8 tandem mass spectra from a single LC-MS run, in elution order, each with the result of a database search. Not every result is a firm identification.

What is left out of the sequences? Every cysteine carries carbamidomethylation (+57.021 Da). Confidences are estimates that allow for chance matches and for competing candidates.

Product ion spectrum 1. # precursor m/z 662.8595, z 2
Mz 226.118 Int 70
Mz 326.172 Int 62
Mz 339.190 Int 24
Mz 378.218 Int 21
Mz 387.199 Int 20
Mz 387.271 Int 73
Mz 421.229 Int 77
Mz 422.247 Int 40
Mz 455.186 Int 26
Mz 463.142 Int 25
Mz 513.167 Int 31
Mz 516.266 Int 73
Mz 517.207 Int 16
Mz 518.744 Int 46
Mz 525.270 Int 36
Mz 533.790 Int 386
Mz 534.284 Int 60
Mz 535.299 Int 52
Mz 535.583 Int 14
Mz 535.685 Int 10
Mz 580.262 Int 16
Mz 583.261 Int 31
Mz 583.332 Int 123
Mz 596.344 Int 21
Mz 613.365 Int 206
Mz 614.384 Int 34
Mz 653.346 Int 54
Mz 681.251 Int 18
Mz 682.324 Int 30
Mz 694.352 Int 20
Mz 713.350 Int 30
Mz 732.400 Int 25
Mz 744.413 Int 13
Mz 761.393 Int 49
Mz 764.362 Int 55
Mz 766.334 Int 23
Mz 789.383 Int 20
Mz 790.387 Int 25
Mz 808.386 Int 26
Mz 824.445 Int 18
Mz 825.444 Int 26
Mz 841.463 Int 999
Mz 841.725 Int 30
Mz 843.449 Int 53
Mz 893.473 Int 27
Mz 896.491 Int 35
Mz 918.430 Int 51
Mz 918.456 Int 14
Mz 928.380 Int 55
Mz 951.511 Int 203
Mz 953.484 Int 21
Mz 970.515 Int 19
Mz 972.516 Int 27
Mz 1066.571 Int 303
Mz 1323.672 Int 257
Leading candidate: ASVPQPMPEVLR at M+1
P(correct): 0.99
Modified residues: none
Assigned peaks: {"int PQ": 226.118, "int PEV": 326.172, "y3": 387.271, "y7^2": 421.229, "y9-NH3^2": 525.270, "y9^2": 533.790, "y10^2": 583.332, "y5-NH3": 596.344, "y5": 613.365, "prec-H2O^2": 653.346, "y6": 744.413, "b8-H2O": 790.387, "y7-NH3": 824.445, "y7-NH3 iso1": 825.444, "y7": 841.463, "y8-H2O": 951.511, "y9": 1066.571}

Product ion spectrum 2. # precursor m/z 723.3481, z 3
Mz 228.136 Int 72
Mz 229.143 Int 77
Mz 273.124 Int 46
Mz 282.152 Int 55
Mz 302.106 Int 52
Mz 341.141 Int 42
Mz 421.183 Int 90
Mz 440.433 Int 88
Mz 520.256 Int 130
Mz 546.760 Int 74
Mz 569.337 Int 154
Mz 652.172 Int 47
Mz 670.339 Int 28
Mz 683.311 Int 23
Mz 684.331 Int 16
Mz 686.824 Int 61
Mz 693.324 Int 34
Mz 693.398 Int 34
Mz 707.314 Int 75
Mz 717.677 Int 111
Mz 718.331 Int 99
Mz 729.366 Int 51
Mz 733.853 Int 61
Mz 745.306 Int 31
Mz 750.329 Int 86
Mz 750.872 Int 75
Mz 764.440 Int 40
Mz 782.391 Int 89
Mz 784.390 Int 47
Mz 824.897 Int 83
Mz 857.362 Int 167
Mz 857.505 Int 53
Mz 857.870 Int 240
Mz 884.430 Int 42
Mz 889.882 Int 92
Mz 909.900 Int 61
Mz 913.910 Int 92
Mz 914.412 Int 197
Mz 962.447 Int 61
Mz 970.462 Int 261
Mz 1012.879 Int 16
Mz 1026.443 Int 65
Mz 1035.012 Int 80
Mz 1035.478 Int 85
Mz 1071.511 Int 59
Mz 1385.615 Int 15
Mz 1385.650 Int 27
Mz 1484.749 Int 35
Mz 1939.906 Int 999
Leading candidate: VQLLDDAEKEEDVYVMDR at M+1
P(correct): 0.99
Modified residues: none
Assigned peaks: {"b2": 228.136, "y2-NH3": 273.124, "y3": 421.183, "y4": 520.256, "b5": 569.337, "y5": 683.311, "b12-H2O^2": 684.331, "b12^2": 693.324, "b13-H2O^2": 733.853, "y6": 782.391, "y14^2": 857.362, "y14^2 iso1": 857.870, "b8": 884.430, "y15^2": 913.910, "y15^2 iso1": 914.412, "y16^2": 970.462, "y8": 1026.443, "b12": 1385.650, "y16": 1939.906}

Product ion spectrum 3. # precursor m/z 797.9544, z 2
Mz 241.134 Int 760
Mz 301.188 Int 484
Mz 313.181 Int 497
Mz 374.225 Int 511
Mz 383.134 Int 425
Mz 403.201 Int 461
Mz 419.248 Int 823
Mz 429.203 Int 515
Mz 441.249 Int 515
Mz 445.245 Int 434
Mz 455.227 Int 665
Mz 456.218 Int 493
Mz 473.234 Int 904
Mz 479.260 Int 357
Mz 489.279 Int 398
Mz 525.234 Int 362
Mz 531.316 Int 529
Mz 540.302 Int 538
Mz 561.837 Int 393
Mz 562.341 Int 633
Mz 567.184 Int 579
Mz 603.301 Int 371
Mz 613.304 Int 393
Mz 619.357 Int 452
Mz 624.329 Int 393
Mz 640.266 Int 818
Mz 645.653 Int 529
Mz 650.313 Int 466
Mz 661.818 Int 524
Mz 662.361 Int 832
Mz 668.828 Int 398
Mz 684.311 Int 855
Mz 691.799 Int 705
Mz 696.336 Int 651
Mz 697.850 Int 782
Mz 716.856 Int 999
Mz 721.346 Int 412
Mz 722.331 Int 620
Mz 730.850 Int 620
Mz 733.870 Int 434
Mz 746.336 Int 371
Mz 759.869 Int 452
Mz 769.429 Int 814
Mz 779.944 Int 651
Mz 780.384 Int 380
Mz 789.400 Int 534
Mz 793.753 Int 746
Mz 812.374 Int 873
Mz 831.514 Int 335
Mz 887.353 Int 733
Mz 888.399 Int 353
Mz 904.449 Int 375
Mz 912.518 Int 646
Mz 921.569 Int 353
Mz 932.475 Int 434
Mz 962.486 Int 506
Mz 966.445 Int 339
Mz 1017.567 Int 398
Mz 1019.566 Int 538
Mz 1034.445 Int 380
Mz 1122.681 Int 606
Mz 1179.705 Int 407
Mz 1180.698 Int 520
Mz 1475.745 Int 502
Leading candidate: SALSGGPNLPAVLATAR
P(correct): 0.30
Assigned peaks: {"b6-H2O": 455.227, "b6": 473.234, "y5": 531.316, "y11^2": 561.837, "y14^2": 662.361, "b9-NH3": 780.384, "y11": 1122.681, "y12": 1179.705, "y12 iso1": 1180.698}

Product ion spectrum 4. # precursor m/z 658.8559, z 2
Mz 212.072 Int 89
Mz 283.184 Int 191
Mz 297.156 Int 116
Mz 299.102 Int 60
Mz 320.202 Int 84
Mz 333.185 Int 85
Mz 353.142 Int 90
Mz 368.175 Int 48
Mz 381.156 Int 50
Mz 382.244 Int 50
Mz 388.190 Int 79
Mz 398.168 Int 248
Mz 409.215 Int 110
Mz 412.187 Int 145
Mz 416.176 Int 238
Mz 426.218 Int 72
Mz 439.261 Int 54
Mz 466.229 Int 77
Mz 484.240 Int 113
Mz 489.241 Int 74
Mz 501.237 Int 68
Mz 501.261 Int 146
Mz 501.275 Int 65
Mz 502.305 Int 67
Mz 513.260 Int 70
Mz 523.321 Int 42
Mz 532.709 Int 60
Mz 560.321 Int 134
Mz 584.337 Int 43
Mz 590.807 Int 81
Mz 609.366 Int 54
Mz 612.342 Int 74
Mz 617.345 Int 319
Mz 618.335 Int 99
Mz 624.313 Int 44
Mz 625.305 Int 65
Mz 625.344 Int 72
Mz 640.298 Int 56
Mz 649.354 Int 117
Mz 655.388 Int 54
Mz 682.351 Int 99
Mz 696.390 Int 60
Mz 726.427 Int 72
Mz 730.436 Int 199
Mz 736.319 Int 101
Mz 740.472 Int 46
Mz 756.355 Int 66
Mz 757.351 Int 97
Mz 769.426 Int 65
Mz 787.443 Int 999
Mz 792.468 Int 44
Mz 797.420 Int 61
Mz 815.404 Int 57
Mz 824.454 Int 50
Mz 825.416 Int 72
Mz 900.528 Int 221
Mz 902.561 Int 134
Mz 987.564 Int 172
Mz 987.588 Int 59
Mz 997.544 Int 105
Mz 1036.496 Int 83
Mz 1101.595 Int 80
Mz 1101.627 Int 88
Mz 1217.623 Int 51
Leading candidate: VDNSIGLGNLWK at M+1
P(correct): 0.99
Modified residues: none
Assigned peaks: {"b4-H2O": 398.168, "b4": 416.176, "y4": 560.321, "y5": 617.345, "prec-H2O^2": 649.354, "b7-NH3": 682.351, "y6": 730.436, "y7": 787.443, "y8": 900.528, "y9": 987.564, "y10": 1101.595}

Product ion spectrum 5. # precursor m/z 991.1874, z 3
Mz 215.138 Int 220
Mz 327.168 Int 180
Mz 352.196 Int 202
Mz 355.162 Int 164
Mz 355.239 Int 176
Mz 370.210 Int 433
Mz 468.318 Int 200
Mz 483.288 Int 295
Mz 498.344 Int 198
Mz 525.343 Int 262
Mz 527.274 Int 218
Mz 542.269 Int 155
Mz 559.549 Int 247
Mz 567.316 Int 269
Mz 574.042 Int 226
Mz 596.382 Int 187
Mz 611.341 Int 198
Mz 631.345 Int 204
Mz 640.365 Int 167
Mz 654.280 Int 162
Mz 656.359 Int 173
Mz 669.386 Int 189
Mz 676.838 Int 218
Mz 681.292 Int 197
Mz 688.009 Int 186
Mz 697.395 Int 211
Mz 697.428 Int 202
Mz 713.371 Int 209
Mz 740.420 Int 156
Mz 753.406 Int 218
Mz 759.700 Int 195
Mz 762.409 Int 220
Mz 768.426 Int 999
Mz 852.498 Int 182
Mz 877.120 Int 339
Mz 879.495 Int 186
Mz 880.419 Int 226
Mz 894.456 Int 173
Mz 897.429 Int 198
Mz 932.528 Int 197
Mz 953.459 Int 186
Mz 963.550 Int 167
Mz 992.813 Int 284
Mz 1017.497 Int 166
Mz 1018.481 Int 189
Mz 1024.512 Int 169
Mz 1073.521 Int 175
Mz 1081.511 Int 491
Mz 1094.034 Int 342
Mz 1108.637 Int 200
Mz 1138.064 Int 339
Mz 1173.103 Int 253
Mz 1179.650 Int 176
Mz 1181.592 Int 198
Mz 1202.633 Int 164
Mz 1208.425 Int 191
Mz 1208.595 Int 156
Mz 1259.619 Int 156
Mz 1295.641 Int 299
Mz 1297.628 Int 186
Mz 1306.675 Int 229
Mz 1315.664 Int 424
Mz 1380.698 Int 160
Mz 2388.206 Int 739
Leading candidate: LLAQVDGAGGGGGAGGGGPEAQQQQLLQLQPV
P(correct): 0.90
Modified residues: none
Precursor error: +8.2 ppm
Assigned peaks: {"y2": 215.138, "int GPEA": 355.162, "int QQL": 370.210, "int LLQL": 468.318, "b5": 525.343, "y5-NH3": 567.316, "b6": 640.365, "b7": 697.395, "y6": 697.428, "b8": 768.426, "b15": 1181.592, "b17": 1295.641, "b27": 2388.206}

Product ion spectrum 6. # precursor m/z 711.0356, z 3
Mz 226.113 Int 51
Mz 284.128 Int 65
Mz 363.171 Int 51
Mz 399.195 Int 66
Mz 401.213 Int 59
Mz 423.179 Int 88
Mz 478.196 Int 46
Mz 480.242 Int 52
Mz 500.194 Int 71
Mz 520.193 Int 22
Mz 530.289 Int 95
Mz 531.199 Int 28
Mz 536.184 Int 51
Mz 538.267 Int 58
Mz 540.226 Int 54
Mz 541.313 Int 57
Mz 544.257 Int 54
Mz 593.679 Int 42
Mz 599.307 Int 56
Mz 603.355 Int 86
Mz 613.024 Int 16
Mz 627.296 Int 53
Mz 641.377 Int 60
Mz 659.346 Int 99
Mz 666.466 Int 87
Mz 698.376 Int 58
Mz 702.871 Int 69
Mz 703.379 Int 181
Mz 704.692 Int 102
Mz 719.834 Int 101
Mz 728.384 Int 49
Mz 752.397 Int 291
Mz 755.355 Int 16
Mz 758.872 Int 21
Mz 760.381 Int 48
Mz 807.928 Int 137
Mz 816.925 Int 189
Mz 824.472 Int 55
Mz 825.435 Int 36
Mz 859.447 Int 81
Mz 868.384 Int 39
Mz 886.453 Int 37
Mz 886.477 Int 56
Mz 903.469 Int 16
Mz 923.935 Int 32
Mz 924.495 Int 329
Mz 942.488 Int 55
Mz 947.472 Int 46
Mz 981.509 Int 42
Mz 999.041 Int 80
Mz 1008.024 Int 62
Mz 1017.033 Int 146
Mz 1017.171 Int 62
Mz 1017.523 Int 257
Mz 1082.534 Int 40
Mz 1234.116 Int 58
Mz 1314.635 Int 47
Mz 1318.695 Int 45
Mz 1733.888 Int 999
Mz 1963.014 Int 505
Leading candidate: PADLTEVSTEALMAEIQRR at M+1
P(correct): 0.99
Modified residues: none
Assigned peaks: {"b3": 284.128, "b5-H2O": 480.242, "a6": 599.307, "b6": 627.296, "y11^2": 659.346, "y12^2": 702.871, "y12^2 iso1": 703.379, "prec-H2O^3": 704.692, "y13^2": 752.397, "y14-H2O^2": 807.928, "y14^2": 816.925, "y7-NH3": 886.453, "y7": 903.469, "y17^2": 981.509, "y18-H2O^2": 1008.024, "y18^2": 1017.033, "y15": 1733.888}

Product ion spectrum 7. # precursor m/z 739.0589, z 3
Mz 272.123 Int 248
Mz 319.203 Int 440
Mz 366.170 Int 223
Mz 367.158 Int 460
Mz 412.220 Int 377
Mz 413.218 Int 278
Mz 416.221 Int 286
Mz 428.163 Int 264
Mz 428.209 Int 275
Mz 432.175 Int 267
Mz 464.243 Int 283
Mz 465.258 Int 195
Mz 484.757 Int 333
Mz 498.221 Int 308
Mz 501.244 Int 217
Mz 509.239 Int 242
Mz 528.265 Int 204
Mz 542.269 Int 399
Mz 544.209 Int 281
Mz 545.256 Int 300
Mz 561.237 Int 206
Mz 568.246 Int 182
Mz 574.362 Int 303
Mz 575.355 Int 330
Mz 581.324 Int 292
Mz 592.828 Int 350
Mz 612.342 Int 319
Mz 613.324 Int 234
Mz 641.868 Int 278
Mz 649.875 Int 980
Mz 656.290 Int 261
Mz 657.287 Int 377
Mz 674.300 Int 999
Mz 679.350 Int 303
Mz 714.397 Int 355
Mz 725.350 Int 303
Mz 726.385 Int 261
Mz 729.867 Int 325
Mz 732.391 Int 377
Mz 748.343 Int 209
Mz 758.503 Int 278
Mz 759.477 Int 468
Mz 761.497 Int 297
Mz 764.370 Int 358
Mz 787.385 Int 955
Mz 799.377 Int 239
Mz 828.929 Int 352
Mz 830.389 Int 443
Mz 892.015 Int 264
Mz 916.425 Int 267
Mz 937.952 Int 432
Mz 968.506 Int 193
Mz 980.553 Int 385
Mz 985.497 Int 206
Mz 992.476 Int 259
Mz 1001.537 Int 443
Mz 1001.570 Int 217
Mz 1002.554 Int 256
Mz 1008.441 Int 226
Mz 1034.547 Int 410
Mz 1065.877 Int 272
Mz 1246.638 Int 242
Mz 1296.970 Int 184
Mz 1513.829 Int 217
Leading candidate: SSADAIEIEPSINEALLAATAK at M+1
P(correct): 0.90
Modified residues: none
Assigned peaks: {"y3": 319.203, "int PSIN": 412.220, "b5": 432.175, "b6": 545.256, "y6": 574.362, "y12-NH3^2": 592.828, "y13^2": 649.875, "b7-H2O": 656.290, "b7": 674.300, "y14^2": 714.397, "b8": 787.385, "y17^2": 892.015, "b9": 916.425, "y10": 1001.570}

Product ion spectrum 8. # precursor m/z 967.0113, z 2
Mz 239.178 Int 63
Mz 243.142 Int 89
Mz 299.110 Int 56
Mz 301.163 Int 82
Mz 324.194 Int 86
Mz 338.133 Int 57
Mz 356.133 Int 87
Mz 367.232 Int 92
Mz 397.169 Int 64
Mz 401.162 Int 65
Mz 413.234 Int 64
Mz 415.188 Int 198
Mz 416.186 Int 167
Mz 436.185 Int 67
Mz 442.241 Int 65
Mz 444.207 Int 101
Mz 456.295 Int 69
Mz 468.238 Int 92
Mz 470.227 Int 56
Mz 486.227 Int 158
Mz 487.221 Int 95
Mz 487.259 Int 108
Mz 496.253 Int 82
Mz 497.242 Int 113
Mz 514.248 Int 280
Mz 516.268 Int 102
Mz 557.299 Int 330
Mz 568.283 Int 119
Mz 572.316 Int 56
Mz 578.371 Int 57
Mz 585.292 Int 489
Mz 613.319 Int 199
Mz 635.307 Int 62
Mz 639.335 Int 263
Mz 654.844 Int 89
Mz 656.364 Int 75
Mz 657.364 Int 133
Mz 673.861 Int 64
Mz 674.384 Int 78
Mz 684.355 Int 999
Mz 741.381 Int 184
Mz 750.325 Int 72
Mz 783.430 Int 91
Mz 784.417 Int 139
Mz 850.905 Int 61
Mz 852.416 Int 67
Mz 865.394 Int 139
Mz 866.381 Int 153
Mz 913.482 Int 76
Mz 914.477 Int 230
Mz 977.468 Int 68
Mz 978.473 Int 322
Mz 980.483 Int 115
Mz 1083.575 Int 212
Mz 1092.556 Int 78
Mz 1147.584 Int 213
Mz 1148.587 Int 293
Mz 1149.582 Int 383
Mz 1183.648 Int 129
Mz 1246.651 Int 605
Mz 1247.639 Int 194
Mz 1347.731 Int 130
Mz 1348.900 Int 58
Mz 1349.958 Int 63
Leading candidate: AVGDELVVGLINDAEIM[Oxidation]R at M+3
P(correct): 0.40
Assigned peaks: {"a6": 557.299, "b6": 585.292, "a7": 656.364, "a7 iso1": 657.364, "b7": 684.355, "b8": 783.430, "y8-CH4SO": 913.482, "y8": 977.468, "y8 iso1": 978.473, "y10": 1147.584, "y10 iso1": 1148.587, "y10 iso2": 1149.582, "y11": 1246.651}

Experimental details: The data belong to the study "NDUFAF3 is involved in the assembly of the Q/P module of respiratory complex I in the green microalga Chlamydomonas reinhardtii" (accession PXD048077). Source species: Chlamydomonas reinhardtii. Purified mitochondria lysed in DDM/Triton buffer; FLAG or Protein G (anti-TYKY) immunoprecipitation; eluates reduced, alkylated, trypsin digested; nanoElute 2 on Aurora C18 column, 70 min gradient, TIMS-TOF Pro 2, DDA. Conditions of this sample: material: purified mitochondria; extract: immunoprecipitation eluate. The proteins had been digested by trypsin. For these measurements the instrument was Q Exactive.